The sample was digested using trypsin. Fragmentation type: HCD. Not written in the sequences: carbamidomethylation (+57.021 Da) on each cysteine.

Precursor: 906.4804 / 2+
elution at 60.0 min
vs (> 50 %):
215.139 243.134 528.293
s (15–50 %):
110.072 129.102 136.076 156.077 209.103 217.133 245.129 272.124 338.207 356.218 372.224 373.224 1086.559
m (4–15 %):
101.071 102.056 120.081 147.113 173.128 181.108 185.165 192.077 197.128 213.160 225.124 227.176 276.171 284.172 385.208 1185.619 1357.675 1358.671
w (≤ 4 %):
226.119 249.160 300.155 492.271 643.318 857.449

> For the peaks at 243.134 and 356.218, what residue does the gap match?
The match is leucine or isoleucine (L/I): gap 113.084, residue mass 113.084.

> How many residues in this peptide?
Length: 17 residues.

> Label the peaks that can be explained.
* 156.077 = y1 +H
* 284.172 = y2 +K
* 528.293 = y4 +PF
* 643.318 = y5 +D
* 857.449 = y7 +IT
* 1086.559 = y10 +GAT
* 1185.619 = y11 +V
* 1357.675 = y13 +GD
* 243.134 = b2 +EI
* 356.218 = b3 +L
* 225.124 = b2-H2O
* 338.207 = b3-H2O
* 102.056 = a1
* 215.139 = a2
* 185.165 = internal LV-CO
* 213.160 = internal LV
* 217.133 = internal PF-CO
* 227.176 = internal IL
* 245.129 = internal PF
* 272.124 = internal VGD
* 276.171 = internal FK
* 373.224 = internal PFK
* 385.208 = internal LVGD
* 110.072 = H immonium
* 120.081 = F immonium
* 1358.671 = y13 M+1

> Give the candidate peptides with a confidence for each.
EILVGDVGATITDPFKH (confidence 0.99)

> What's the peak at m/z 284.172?
Peak at m/z 284.172, assigned y2: the last 2 residues (KH), charge 1+.

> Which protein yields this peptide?
Destrin (Dstn, Q9R0P5), residues 54 to 70.

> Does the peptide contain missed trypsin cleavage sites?
n = 1; after K16.